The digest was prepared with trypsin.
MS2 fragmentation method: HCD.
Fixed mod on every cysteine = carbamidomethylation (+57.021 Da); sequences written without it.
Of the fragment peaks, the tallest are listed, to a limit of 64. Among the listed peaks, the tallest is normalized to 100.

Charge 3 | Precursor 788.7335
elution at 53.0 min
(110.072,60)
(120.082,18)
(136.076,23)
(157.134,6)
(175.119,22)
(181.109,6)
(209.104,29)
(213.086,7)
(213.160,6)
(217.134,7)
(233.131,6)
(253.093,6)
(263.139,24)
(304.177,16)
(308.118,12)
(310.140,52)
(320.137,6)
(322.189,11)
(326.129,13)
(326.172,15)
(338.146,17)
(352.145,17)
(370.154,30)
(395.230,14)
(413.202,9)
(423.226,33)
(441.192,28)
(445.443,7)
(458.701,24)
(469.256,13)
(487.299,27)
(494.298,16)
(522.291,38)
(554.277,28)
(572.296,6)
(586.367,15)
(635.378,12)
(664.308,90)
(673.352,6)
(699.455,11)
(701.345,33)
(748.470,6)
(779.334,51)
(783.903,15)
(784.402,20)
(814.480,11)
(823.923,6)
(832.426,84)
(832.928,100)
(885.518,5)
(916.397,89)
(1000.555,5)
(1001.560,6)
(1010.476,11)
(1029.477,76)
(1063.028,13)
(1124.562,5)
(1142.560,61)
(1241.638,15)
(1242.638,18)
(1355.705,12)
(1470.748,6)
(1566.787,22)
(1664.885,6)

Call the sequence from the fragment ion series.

The precursor has m/z 788.7335 and charge 3+, which gives a neutral mass of 2363.179 Da.

Reading from the C-terminal end, the y series starts at water plus a proton (19.018):
y1 175.119: +156.101 = R
y? 664.308: +489.189 = residues left unassigned
y? 779.334: +115.026 = D
y? 916.397: +137.063 = H
y? 1029.477: +113.080 = L/I
y? 1142.560: +113.083 = L/I
y? 1241.638: +99.078 = V
y? 1566.787: +325.149 = residues left unassigned
From the last y ion to the intact peptide (MH+): 797.40 = residues left unassigned

b series (read from the N-terminus; start 1.007, a proton):
b? 370.154: +369.147 = residues left unassigned
b? 441.192: +71.038 = A
b? 554.277: +113.085 = L/I
b? 701.345: +147.068 = F
b? 1010.476: +309.131 = residues left unassigned

Joining the ladders at b 701.345 and y 1566.787: 97.06 = P
Joining the ladders at b 1010.476 and y 1566.787: 212.07 = tentatively D + P, order unknown
Joining the ladders at b 1010.476 and y 1241.638: 113.08 = L/I

These singly charged ions give only part of the sequence: [gap 369.147]ALFP[gap 212.07]LVLLHD[gap 489.189]R. L = Leu or Ile.

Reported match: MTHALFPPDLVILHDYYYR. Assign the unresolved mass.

369.147 Da is MTH, whose residues add up to 369.147.
212.07 Da is PD, whose residues add up to 212.080.
489.189 Da is YYY, whose residues add up to 489.190.
The whole peptide comes to 2363.177 Da, against 2363.179 measured.

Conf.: 0.99
Fragment matches: 110.072 immonium H; 120.082 immonium F; 136.076 immonium Y; 175.119 y1; 181.109 internal-HA-CO; 209.104 internal-HA; 213.086 internal-PD; 213.160 internal-LV; 253.093 internal-HD; 310.140 internal-PPD; 322.189 internal-HAL; 326.172 internal-PDL; 352.145 b3-H2O; 370.154 b3; 423.226 internal-PPDL; 441.192 b4; 458.701 y6++; 469.256 internal-HALF; 522.291 internal-PPDLV; 554.277 b5; 635.378 internal-PPDLVI; 664.308 y4; 673.352 a6; 701.345 b6; 779.334 y5; 783.903 y12++; 784.402 y12++ 13C; 823.923 y13-NH3++; 832.426 y13++; 832.928 y13++ 13C; 916.397 y6; 1010.476 b9; 1029.477 y7; 1124.562 y8-H2O; 1142.560 y8; 1241.638 y9; 1242.638 y9 13C; 1566.787 y12